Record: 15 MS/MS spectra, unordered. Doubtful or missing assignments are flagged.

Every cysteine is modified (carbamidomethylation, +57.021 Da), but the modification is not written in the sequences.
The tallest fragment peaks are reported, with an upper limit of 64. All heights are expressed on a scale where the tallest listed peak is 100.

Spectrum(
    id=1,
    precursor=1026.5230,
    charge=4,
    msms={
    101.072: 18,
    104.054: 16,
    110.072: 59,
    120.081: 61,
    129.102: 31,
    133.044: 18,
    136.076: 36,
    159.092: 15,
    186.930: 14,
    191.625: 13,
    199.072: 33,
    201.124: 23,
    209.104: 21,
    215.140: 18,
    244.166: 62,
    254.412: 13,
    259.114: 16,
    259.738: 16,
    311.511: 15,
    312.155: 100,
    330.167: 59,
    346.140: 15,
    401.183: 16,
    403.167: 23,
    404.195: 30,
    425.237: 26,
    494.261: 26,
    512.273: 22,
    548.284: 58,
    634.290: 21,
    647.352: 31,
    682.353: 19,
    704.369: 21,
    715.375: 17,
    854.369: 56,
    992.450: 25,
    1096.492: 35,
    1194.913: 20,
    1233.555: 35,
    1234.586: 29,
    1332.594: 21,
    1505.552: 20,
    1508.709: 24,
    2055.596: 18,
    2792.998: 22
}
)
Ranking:
1. ESLIMSLSLLPEHALVGLITYGTMAQVHEIGYTECPK selected as M+2: 60%
Neutral mass: 4102.063 Da (M+2 peak)
Peak annotations:
312.16,b3-H2O
244.17,y2
330.17,b3
110.07,imm H
548.28,PEHAL internal
854.37,y7
136.08,imm Y
1096.49,y9
1233.56,y10
199.07,b2-H2O
129.10,y1-H2O
647.35,PEHALV internal
404.20,y3
425.24,b4-H2O
992.45,y17²⁺
201.12,SL internal
209.10,HA internal
634.29,y5
133.04,imm C(cam)
215.14,IT internal
101.07,imm Q
104.05,imm M

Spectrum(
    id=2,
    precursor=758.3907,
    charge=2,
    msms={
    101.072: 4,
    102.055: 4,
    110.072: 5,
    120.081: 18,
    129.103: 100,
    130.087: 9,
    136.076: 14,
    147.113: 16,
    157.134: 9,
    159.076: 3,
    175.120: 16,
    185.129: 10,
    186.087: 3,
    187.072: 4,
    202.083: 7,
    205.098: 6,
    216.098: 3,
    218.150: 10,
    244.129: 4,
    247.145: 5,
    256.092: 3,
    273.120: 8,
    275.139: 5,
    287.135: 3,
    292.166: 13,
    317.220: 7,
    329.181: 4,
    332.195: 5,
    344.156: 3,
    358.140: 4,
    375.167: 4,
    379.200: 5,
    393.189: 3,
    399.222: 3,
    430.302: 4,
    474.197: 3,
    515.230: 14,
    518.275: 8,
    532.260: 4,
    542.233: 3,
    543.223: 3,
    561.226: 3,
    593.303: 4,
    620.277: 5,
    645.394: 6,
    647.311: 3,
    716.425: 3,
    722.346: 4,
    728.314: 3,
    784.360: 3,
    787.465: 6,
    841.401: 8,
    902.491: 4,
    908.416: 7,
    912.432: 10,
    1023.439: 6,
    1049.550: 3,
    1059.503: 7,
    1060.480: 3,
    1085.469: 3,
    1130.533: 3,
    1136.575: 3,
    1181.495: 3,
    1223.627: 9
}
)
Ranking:
1. YKSSFDAASQIVAK selected as M+1: 99%
Molecular formula: C68H107N17O22 | Backbone bonds with an ion: 11 of 13 | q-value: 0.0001 | Protein match: ADP,ATP carrier protein (aac, P02723) | Neutral mass: 1514.767 Da (M+1 peak)
Peak annotations:
129.10,y1-H2O
120.08,imm F
147.11,y1
136.08,imm Y
292.17,b2
218.15,y2
1223.63,y12
130.09,y1-NH3
317.22,y3
645.39,y6
787.47,y8
275.14,b2-NH3
379.20,b3
101.07,imm Q
902.49,y9
430.30,y4
329.18,SQI internal
1136.58,y11
287.14,ASQ internal
716.43,y7
728.31,b6
1049.55,y10

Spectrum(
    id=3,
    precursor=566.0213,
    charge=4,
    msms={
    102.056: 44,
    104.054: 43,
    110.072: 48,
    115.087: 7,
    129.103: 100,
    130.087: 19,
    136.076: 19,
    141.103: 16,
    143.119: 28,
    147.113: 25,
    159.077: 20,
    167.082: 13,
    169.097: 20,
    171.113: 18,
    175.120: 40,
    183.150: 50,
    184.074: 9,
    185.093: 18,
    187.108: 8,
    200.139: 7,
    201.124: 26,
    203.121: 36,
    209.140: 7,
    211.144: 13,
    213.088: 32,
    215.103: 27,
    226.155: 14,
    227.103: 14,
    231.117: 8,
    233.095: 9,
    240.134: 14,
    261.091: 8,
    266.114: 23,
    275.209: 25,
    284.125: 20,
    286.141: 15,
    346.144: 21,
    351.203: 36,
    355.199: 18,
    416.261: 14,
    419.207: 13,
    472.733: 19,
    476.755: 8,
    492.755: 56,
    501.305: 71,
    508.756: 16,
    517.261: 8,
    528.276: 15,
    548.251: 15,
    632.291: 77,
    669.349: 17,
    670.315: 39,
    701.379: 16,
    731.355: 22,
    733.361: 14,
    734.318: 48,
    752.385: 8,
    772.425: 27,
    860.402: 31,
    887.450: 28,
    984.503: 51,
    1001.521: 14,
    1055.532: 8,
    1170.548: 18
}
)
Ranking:
1. KATSEDVEMVDAPDAAEPEKK selected as M+1: 99%
Molecular formula: C94H154N24O38S | Backbone bonds with an ion: 14 of 20 | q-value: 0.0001 | Protein match: Nucleolar protein 56 (NCU06943, Q7S0H3) | Neutral mass: 2260.056 Da (M+1 peak)
Peak annotations:
129.10,y1-H2O
632.29,b6
501.31,y4
492.76,y9²⁺
984.50,y9
102.06,imm E
104.05,imm M
860.40,b8
887.45,y8
772.43,y7
275.21,y2
147.11,y1
731.36,b7
346.14,MVD internal
284.13,DAP internal
130.09,y1-NH3
355.20,PEK internal
1170.55,y11
701.38,y6
528.28,y10²⁺
286.14,VDA internal
517.26,b5
1055.53,y10
200.14,b2

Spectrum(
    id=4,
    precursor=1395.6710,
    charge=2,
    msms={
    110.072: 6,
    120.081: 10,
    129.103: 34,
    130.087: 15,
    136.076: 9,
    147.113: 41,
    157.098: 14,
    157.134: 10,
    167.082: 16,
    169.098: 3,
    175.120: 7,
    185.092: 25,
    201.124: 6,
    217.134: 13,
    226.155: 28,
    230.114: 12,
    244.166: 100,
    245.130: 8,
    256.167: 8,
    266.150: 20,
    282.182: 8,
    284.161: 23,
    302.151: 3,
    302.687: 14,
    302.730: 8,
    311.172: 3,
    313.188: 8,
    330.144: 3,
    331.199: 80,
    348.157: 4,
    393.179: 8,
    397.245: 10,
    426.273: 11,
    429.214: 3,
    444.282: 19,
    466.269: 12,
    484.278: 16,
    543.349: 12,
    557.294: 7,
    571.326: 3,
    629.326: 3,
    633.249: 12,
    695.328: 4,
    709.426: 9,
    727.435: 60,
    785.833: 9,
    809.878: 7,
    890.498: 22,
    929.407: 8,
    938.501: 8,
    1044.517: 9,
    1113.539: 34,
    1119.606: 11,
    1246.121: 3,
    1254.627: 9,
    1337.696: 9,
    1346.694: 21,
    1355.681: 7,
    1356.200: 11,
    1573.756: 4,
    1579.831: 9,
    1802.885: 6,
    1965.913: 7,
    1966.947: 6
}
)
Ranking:
1. ALPFGSEDARS[+79.9663]PTYVTQYPSVLSPK: 98%
Molecular formula: C123H189N30O42P | Backbone bonds with an ion: 11 of 24 | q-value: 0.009 | Protein match: Glycogenin (gnn, V5ILS6) | Neutral mass: 2789.327 Da
Peak annotations:
244.17,y2
331.20,y3
727.44,y7
147.11,y1
129.10,y1-H2O
1113.54,b11-H3PO4
226.16,y2-H2O
185.09,PS internal
284.16,PSV internal
890.50,y8
1346.69,p-H3PO4²⁺
266.15,PSV-H2O internal
444.28,y4
484.28,PSVLS internal
167.08,PS-H2O internal
130.09,y1-NH3
157.10,PS-CO internal
217.13,PF-CO internal
230.11,TQ internal
633.25,PFGSED internal
543.35,y5
426.27,y4-H2O
1119.61,y10
120.08,imm F
157.13,a2
397.25,PSVL internal
1579.83,y14
136.08,imm Y
709.43,y7-H2O
1044.52,b10
1254.63,y23-H3PO4²⁺
282.18,b3
245.13,PF internal
938.50,y17-H3PO4²⁺
393.18,TQY internal
313.19,y3-H2O
1802.89,b17-H3PO4
201.12,VT internal
348.16,YPS internal
1573.76,b15-H3PO4
330.14,YPS-H2O internal
302.15,PFG internal

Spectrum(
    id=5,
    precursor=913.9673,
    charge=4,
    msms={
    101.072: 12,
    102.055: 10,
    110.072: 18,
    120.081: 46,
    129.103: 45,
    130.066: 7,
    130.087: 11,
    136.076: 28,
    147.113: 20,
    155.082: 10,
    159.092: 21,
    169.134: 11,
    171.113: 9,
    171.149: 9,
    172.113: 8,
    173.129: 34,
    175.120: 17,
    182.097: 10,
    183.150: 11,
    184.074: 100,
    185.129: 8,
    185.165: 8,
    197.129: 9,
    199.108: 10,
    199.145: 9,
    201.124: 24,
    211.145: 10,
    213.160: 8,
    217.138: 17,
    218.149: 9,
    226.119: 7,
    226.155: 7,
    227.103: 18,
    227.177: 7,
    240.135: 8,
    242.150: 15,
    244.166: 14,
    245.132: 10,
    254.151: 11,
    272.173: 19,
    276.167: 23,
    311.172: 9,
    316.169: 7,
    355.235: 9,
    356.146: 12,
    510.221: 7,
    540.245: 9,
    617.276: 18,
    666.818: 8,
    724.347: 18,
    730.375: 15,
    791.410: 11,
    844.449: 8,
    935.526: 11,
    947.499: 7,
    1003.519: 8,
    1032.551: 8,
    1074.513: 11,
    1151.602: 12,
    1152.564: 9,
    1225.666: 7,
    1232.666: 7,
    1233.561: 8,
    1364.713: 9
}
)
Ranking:
1. LMHDLNPEEATVVVVGCGPVGLCAVVSALEYKPK selected as M+1: 60%
Neutral mass: 3651.840 Da (M+1 peak)
Peak annotations:
129.10,y1-H2O
136.08,imm Y
147.11,y1
617.28,b11-H2O²⁺
110.07,imm H
724.35,b6
217.14,a2
244.17,y2
356.15,PEE internal
130.09,y1-NH3
254.15,GPV internal
935.53,y8
102.06,imm E
245.13,b2
355.24,y3-NH3
540.25,b9²⁺
1364.71,y12
311.17,GPVG internal
666.82,b12-H2O²⁺
1233.56,b11-H2O
226.16,y2-H2O

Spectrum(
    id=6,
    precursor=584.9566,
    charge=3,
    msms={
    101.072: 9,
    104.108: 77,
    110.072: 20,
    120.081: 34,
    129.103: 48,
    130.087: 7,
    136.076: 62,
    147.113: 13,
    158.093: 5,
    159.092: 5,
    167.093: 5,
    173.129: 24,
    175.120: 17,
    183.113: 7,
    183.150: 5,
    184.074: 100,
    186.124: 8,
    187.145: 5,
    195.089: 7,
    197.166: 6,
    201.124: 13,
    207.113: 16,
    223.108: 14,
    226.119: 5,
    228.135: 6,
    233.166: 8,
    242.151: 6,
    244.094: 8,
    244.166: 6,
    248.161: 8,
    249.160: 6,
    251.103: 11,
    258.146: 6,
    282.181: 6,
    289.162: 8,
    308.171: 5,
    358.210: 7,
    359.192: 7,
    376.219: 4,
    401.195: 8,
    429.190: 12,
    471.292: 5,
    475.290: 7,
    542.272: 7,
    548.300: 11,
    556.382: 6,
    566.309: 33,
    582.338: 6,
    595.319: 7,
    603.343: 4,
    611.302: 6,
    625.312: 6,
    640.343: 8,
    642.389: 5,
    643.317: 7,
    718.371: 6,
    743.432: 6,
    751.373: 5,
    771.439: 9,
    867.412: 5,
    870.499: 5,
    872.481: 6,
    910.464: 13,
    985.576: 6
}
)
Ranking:
1. SFGHITIDYDQVQTK selected as M+1: 99%
Molecular formula: C78H118N20O26 | Backbone bonds with an ion: 9 of 14 | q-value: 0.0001 | Protein match: Dynein heavy chain, cytoplasmic (ro-1, P45443) | Neutral mass: 1751.848 Da (M+1 peak)
Peak annotations:
136.08,imm Y
129.10,y1-H2O
120.08,imm F
110.07,imm H
207.11,a2
147.11,y1
429.19,b4
101.07,imm Q
248.16,y2
401.20,a4
358.21,y3-H2O
359.19,y3-NH3
542.27,b5
643.32,b6
130.09,y1-NH3
475.29,y4
625.31,b6-H2O
718.37,y6
308.17,GHI internal
603.34,y5
376.22,y3

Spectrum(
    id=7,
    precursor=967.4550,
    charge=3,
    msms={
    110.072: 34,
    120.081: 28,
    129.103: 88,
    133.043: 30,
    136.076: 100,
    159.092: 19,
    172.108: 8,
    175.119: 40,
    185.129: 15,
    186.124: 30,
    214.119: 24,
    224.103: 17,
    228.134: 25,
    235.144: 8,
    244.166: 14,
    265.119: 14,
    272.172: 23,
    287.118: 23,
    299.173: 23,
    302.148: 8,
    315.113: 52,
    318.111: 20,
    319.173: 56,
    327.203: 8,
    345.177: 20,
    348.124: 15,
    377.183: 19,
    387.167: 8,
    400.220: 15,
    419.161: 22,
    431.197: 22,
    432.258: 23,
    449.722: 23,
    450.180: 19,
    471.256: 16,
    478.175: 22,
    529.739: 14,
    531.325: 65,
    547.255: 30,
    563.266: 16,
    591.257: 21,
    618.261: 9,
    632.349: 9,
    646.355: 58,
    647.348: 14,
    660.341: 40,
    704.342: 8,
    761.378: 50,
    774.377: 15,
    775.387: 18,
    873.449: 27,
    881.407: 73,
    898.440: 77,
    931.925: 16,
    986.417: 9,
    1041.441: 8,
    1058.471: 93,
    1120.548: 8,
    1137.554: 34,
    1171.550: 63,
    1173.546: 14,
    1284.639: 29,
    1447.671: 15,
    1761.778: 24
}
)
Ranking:
1. KTDMAINVYTPGCYLLCHDDVIGSR selected as M+2: 99%
Molecular formula: C124H196N34O40S3 | Backbone bonds with an ion: 17 of 24 | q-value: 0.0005 | Protein match: uS12 prolyl 3,4-dihydroxylase (NCU00520, Q7SCL7) | Neutral mass: 2899.343 Da (M+2 peak)
Peak annotations:
136.08,imm Y
1058.47,y9
898.44,y8
881.41,y15²⁺
531.33,y5
1171.55,y10
646.36,y6
319.17,y3
315.11,PGC internal
761.38,y7
175.12,y1
660.34,b6
110.07,imm H
1137.55,b10
133.04,imm C(cam)
547.26,b5
186.12,NV-CO internal
1284.64,y11
873.45,b8
228.13,IN internal
214.12,NV internal
299.17,AIN internal
432.26,y4
449.72,y8²⁺
419.16,TDMA internal
431.20,DMAI internal
478.18,PGCY internal
591.26,PGCYL internal
345.18,b3
318.11,DMA internal
377.18,NVY internal
775.39,b7 iso1
931.93,y16²⁺
774.38,b7
348.12,TDM internal
185.13,AI internal
265.12,YT internal
529.74,y9²⁺
1120.55,b10-NH3
327.20,INV internal
704.34,PGCYLL internal
1041.44,y9-NH3
302.15,y3-NH3

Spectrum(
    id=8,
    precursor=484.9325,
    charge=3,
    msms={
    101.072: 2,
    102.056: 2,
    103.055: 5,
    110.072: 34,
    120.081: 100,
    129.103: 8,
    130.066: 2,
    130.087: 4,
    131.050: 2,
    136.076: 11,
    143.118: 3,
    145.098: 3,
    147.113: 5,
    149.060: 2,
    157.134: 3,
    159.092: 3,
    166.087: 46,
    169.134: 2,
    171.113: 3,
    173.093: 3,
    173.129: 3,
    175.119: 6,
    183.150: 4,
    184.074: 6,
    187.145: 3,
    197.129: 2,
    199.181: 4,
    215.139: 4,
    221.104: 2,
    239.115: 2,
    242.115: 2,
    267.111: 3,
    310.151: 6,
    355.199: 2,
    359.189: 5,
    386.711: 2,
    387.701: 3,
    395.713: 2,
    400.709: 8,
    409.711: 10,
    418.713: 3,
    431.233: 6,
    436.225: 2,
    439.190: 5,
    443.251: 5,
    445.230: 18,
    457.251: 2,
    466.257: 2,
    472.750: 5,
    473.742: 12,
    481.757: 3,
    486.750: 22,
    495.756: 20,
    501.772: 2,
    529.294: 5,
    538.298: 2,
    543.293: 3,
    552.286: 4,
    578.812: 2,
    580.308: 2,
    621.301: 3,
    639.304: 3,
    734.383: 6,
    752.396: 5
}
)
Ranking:
1. TAHELSLHTIAIF: 99%
Molecular formula: C67H105N17O19 | Backbone bonds with an ion: 9 of 12 | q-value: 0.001 | Protein match: Pyruvate carboxylase (suc, Q7SHV6) | Neutral mass: 1451.776 Da
Peak annotations:
120.08,imm F
166.09,y1
110.07,imm H
486.75,b9-H2O²⁺
495.76,b9²⁺
445.23,b8²⁺
310.15,b3
734.38,b7-H2O
443.25,ELSL internal
752.40,b7
439.19,b4
552.29,b5
215.14,TI internal
187.15,TI-CO internal
639.30,b6
543.29,b10-H2O²⁺
621.30,b6-H2O
173.09,b2
267.11,HE internal
145.10,a2
197.13,TI-H2O internal
239.12,HT internal
436.23,b8-H2O²⁺
221.10,HT-H2O internal
578.81,b11-H2O²⁺
102.06,imm E

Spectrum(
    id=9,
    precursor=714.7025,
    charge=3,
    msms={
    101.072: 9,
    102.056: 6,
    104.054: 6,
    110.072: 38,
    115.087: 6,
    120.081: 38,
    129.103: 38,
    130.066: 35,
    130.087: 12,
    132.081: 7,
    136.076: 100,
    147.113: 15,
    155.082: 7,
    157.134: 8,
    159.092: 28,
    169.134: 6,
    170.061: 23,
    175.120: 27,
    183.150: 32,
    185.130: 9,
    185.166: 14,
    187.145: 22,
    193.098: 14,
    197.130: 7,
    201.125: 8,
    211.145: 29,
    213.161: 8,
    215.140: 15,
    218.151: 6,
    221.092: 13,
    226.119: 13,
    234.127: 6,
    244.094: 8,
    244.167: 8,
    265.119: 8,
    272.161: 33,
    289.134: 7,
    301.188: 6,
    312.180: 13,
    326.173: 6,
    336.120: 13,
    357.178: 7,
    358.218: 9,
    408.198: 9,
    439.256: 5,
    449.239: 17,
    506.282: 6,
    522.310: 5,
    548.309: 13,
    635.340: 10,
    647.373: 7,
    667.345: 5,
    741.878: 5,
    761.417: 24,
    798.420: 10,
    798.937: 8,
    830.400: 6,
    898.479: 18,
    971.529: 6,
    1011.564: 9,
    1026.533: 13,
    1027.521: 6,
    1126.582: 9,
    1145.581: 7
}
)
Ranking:
1. YGDPLLDQLDIHNVVHHR selected as M+1: 99%
Molecular formula: C95H145N29O28 | Backbone bonds with an ion: 13 of 17 | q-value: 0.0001 | Protein match: Plasma membrane phosphatase required for sodium stress response (NCU08380, V5IR54) | Neutral mass: 2141.086 Da (M+1 peak)
Peak annotations:
136.08,imm Y
110.07,imm H
175.12,y1
761.42,y6
898.48,y7
449.24,y3
193.10,a2
312.18,y2
548.31,y4
221.09,b2
336.12,b3
798.42,y13²⁺
1126.58,y9
1011.56,y8
101.07,imm Q
647.37,y5
357.18,LDQ internal
326.17,DPL internal
506.28,y8²⁺
439.26,DPLL internal
741.88,y12²⁺

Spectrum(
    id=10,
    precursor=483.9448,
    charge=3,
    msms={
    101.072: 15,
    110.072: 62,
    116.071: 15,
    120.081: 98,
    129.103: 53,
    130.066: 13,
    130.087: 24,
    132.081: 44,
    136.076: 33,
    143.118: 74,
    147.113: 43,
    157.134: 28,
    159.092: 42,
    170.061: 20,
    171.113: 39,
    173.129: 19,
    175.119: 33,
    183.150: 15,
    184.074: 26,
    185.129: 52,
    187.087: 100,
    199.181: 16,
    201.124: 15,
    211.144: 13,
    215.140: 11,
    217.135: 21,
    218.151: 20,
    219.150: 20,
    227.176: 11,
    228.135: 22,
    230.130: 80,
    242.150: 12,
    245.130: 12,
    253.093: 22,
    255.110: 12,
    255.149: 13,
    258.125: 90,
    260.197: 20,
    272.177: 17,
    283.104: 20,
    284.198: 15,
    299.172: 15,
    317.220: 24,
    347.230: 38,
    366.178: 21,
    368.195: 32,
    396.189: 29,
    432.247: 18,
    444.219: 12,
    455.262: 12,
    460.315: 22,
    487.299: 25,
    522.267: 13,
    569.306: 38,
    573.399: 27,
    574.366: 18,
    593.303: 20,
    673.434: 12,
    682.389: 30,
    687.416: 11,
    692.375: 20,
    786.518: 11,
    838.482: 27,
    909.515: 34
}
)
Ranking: no confident match
Neutral mass: 1448.813 Da

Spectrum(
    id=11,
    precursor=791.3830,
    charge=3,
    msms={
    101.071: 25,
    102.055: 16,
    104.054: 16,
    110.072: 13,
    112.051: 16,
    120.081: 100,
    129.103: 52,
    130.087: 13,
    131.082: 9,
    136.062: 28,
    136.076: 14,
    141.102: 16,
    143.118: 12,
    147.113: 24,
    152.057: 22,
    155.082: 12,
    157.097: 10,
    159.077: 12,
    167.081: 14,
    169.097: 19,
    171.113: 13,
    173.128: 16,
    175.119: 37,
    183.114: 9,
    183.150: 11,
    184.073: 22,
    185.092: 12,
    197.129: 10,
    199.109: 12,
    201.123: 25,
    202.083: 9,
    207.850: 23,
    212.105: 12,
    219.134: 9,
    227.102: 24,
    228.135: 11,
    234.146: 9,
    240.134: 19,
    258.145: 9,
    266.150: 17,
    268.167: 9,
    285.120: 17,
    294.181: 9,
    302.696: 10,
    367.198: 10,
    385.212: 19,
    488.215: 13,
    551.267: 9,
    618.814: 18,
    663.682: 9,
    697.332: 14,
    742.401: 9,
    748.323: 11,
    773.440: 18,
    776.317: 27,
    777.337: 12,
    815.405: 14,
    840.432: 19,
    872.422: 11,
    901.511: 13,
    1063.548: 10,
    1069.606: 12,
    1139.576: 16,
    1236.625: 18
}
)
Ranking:
1. SNT[+79.9663]VGAGQVQLPPAVFSTDFQK selected as M+1: 50%
2. S[+79.9663]NTVGAGQVQLPPAVFSTDFQK selected as M+1: 40%
Same sequence; the site is what is uncertain.
Protein match: Formin GTPase-binding domain-containing protein (NCU05987, Q7S209) | Neutral mass: 2371.127 Da (M+1 peak)
Peak annotations (top candidate):
120.08,imm F
129.10,y1-H2O
101.07,imm Q
147.11,y1
184.07,b2-H2O
618.81,y11²⁺
1236.63,y11
266.15,PPA internal
285.12,b3-H3PO4
1139.58,y10
697.33,b8-H3PO4
130.09,y1-NH3
872.42,y7
228.14,VGA internal
258.15,y2-NH3
268.17,PAV internal
202.08,b2

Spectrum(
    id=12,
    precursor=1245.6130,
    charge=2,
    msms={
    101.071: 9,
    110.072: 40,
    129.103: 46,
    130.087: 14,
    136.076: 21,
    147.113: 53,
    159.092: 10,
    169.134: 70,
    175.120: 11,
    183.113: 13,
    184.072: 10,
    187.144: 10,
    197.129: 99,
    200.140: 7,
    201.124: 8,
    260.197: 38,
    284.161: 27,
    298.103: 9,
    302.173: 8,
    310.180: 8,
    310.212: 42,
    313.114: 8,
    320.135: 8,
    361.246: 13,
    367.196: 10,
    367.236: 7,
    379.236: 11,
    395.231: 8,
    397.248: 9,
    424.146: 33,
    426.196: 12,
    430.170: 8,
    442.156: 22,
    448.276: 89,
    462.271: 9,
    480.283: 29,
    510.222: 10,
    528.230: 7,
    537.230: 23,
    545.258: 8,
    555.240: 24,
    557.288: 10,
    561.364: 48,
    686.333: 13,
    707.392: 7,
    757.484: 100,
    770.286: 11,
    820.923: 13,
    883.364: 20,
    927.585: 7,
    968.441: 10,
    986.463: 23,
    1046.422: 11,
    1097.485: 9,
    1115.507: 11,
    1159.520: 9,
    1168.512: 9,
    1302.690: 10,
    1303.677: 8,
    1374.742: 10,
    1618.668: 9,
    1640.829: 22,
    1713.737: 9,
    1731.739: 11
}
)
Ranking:
1. EEGGSLLYHEASCGAGLPVISTIK selected as M+2: 90%
Molecular formula: C108H174N28O37S | Backbone bonds with an ion: 12 of 23 | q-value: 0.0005 | Protein match: Homoserine dehydrogenase (NCU03935, Q7RZC2) | Neutral mass: 2489.211 Da (M+2 peak)
Peak annotations:
757.48,y7
197.13,PV internal
448.28,y4
169.13,PV-CO internal
147.11,y1
561.36,y5
129.10,y1-H2O
310.21,LPV internal
110.07,imm H
260.20,y2
284.16,IST-H2O internal
555.24,b6-H2O
986.46,b9
442.16,b5-H2O
136.08,imm Y
130.09,y1-NH3
361.25,y3
183.11,SL-H2O internal
686.33,b7
1115.51,b10
1731.74,b17
1302.69,y13
968.44,b9-H2O
1097.49,b10-H2O
1618.67,b16
1713.74,b17-H2O
298.10,b3-H2O
1168.51,b11-H2O
397.25,PVIS internal
430.17,YHE internal
302.17,IST internal
201.12,SL internal
367.24,GLPV internal
927.59,y9

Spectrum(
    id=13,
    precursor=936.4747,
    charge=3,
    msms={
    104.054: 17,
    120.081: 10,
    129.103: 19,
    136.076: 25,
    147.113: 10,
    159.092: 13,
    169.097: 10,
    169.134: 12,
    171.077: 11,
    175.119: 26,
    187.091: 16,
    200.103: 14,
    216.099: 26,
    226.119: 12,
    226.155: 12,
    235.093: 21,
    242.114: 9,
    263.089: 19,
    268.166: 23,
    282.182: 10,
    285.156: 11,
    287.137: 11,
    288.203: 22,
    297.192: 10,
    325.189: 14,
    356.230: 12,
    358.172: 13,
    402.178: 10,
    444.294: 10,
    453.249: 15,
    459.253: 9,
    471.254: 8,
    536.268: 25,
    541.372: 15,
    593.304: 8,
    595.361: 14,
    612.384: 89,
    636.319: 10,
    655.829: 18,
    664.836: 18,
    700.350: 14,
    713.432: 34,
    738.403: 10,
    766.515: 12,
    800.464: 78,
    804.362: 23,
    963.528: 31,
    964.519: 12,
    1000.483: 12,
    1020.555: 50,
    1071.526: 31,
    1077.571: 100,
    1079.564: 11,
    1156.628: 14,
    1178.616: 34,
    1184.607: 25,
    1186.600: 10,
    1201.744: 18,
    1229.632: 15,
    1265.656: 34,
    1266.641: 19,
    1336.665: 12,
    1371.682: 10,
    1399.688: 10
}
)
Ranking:
1. MMAQWRPVAISGAAASTGGYSTPAGVLR selected as M+1: 99%
Molecular formula: C122H196N36O36S2 | Backbone bonds with an ion: 19 of 27 | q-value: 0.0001 | Protein match: Transmembrane protein (NCU03263, Q7SEG5) | Neutral mass: 2806.402 Da (M+1 peak)
Peak annotations:
1077.57,y11
612.38,y6
800.46,y8
1020.56,y10
1265.66,y13
713.43,y7
1178.62,y12
963.53,y9
1071.53,b9
216.10,SGA internal
175.12,y1
536.27,b9²⁺
136.08,imm Y
1184.61,b10
804.36,b6
268.17,PVA internal
288.20,y2
235.09,a2
263.09,b2
655.83,b12-H2O²⁺
664.84,b12²⁺
104.05,imm M
200.10,AQ internal
325.19,PAGV internal
700.35,b13²⁺
595.36,y6-NH3
159.09,imm W
1000.48,b8
226.12,PAG internal
287.14,SGAA internal
444.29,y4
1399.69,b13
636.32,b11²⁺
169.10,PA internal

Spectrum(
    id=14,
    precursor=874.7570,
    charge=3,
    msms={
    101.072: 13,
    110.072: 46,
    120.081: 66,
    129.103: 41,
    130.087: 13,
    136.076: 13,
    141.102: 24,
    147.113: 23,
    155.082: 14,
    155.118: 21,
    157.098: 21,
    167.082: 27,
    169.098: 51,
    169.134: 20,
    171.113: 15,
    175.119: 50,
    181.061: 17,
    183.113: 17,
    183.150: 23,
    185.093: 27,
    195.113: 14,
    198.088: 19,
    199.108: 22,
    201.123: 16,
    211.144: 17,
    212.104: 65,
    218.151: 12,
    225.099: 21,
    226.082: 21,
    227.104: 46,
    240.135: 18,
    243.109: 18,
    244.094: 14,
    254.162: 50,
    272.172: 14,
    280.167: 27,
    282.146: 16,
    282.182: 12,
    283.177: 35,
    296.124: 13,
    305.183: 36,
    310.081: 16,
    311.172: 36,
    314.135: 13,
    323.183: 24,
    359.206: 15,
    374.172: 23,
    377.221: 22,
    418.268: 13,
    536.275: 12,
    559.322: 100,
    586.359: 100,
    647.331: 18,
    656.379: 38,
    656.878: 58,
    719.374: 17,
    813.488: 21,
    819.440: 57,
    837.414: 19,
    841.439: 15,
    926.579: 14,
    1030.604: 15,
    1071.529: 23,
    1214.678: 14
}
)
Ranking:
1. DLPEFPVPGSIDTGS[+79.9663]PIPTYVSPR selected as M+1: 40%
2. DLPEFPVPGSIDT[+79.9663]GSPIPTYVSPR selected as M+1: 5%
Same sequence; the site is what is uncertain.
Neutral mass: 2621.249 Da (M+1 peak)
Peak annotations (top candidate):
120.08,imm F
819.44,y7
175.12,y1
254.16,y2-H2O
311.17,y5²⁺
201.12,a2
359.21,y3
272.17,y2
136.08,imm Y

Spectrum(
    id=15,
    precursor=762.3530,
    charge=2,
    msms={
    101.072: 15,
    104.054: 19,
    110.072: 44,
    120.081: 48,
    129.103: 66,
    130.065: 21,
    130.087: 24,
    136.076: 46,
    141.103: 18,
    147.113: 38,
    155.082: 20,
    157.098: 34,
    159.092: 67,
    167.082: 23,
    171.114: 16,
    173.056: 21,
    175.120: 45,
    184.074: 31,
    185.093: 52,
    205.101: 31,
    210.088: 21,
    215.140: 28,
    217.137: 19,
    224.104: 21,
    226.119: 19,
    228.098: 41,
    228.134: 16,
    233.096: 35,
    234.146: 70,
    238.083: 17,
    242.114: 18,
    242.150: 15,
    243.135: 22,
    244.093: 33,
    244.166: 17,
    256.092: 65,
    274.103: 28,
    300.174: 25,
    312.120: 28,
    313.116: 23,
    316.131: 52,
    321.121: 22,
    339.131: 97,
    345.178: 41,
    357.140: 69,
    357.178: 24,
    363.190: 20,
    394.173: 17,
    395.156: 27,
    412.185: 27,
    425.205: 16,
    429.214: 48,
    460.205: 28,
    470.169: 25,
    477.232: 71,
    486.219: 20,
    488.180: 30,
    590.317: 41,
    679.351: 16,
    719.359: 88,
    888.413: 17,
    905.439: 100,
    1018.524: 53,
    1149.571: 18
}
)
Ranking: no peptide assigned
Neutral mass: 1522.691 Da

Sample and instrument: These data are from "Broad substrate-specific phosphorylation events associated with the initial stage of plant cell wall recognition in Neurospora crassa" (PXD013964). Derived from Neurospora crassa. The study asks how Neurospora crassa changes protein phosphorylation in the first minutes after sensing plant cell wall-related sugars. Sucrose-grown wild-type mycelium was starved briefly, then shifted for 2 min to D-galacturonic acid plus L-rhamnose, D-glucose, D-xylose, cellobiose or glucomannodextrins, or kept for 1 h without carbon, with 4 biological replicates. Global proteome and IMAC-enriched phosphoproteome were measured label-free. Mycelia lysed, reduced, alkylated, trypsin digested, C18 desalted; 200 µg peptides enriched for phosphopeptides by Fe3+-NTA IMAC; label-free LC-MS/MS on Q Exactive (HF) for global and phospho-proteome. enzyme=trypsin.